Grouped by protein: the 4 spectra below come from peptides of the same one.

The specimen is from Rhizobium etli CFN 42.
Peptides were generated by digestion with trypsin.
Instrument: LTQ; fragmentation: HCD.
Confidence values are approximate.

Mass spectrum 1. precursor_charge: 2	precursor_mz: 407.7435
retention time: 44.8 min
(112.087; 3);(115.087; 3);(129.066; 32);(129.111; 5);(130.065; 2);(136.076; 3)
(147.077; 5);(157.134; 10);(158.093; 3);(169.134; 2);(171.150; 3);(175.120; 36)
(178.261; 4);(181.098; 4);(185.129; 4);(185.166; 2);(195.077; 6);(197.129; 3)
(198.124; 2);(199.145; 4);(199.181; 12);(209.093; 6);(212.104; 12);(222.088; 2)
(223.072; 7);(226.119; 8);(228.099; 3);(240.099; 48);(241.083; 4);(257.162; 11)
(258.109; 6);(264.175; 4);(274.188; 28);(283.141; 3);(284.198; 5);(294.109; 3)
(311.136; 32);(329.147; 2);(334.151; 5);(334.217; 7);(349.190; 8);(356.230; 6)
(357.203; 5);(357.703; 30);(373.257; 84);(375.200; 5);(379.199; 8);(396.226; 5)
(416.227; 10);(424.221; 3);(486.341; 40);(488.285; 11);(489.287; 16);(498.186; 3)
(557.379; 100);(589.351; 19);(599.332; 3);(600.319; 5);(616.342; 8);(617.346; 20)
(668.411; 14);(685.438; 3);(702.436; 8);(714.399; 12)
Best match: EQAIVVR (prob. 99%)
Fragment assignments:
| m/z | ion |
|---|---|
| 112.09 | immonium R-NH3 |
| 157.13 | internal-AI-CO |
| 158.09 | y1-NH3 |
| 171.15 | internal-VV-CO |
| 175.12 | y1 |
| 185.13 | internal-AI |
| 199.15 | internal-VV |
| 240.10 | b2-H2O |
| 241.08 | b2-NH3 |
| 257.16 | y2-NH3 |
| 258.11 | b2 |
| 274.19 | y2 |
| 284.20 | internal-AIV |
| 311.14 | b3-H2O |
| 329.15 | b3 |
| 356.23 | y3-NH3 |
| 373.26 | y3 |
| 424.22 | b4-H2O |
| 486.34 | y4 |
| 557.38 | y5 |
| 668.41 | y6-NH3 |
| 685.44 | y6 |

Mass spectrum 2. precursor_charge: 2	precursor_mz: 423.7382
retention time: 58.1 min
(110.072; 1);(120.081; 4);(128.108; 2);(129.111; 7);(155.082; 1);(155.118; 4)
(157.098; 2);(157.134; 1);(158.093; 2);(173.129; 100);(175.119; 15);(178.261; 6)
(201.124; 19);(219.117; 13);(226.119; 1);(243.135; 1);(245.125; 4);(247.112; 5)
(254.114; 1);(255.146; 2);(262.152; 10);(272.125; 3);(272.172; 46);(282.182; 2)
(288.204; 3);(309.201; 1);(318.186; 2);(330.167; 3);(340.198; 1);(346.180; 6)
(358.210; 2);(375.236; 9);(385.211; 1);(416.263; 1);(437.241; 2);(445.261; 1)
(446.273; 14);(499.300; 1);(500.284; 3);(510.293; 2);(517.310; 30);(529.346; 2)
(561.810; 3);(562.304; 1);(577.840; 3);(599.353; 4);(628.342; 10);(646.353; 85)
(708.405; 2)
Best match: SIEAALSR (prob. 99%)
Fragment assignments:
| m/z | ion |
|---|---|
| 158.09 | y1-NH3 |
| 173.13 | a2 |
| 175.12 | y1 |
| 201.12 | b2 |
| 243.14 | internal-IE |
| 245.13 | y2-NH3 |
| 254.11 | internal-EAA-H2O |
| 262.15 | y2 |
| 272.13 | internal-EAA |
| 330.17 | b3 |
| 358.21 | y3-NH3 |
| 375.24 | y3 |
| 385.21 | internal-IEAA |
| 446.27 | y4 |
| 499.30 | y5-H2O |
| 500.28 | y5-NH3 |
| 517.31 | y5 |
| 628.34 | y6-H2O |
| 646.35 | y6 |

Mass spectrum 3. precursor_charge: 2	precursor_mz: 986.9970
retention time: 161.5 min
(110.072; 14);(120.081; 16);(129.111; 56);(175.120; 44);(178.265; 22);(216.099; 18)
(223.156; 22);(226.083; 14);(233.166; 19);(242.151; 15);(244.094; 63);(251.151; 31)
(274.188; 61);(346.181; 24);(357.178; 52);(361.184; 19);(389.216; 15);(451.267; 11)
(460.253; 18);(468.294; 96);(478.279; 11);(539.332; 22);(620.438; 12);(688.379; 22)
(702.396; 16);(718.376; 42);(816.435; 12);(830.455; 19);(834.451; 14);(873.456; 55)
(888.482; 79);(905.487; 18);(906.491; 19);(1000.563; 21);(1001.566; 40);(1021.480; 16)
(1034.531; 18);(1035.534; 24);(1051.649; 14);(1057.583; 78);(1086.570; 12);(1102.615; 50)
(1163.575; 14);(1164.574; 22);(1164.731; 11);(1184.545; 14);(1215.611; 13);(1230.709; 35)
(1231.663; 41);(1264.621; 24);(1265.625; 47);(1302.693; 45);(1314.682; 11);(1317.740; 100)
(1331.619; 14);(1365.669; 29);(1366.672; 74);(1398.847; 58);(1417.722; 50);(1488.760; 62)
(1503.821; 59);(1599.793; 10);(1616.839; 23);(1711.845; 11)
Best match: NELQADAETLGITLDDVR (prob. 99%)
Fragment assignments:
| m/z | ion |
|---|---|
| 175.12 | y1 |
| 216.10 | a2 |
| 226.08 | b2-H2O |
| 244.09 | b2 |
| 274.19 | y2 |
| 357.18 | b3 |
| 389.22 | y3 |
| 718.38 | y6 |
| 888.48 | y8 |
| 1001.57 | y9 |
| 1102.62 | y10 |
| 1231.66 | y11 |
| 1302.69 | y12 |
| 1417.72 | y13 |
| 1488.76 | y14 |
| 1599.79 | y15-NH3 |

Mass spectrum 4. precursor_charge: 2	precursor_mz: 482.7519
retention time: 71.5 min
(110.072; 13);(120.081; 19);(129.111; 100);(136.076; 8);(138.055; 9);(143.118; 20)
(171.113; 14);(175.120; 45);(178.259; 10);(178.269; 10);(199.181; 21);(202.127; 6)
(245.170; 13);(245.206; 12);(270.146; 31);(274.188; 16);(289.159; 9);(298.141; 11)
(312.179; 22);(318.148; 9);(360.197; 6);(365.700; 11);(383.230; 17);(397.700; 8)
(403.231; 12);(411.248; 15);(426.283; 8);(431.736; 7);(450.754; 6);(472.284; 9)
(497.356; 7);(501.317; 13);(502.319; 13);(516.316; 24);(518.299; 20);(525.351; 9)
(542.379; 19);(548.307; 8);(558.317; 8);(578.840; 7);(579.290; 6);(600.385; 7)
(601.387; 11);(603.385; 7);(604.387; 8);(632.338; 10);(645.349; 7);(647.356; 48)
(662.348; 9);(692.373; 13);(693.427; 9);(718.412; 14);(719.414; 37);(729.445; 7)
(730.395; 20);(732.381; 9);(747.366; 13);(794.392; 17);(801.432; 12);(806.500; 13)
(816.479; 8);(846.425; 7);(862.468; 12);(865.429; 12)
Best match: VAM(ox)MLEVR (prob. 99%)
Fragment assignments:
| m/z | ion |
|---|---|
| 143.12 | a2 |
| 171.11 | b2 |
| 175.12 | y1 |
| 274.19 | y2 |
| 318.15 | b3 |
| 365.70 | y6-CH4SO^2 |
| 397.70 | y6^2 |
| 403.23 | y3 |
| 450.75 | p-CH4SO^2 |
| 516.32 | y4 |
| 647.36 | y5 |
| 730.40 | y6-CH4SO |
| 794.39 | y6 |
| 801.43 | y7-CH4SO |
| 865.43 | y7 |

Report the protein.
Protein HflC (hflC, Q2K6H1).

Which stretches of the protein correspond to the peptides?
EQAIVVR (30-36), SIEAALSR (135-142), VAMMLEVR (145-152), NELQADAETLGITLDDVR (153-170).

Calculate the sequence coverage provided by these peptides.
13% coverage, from 41 of 319 residues.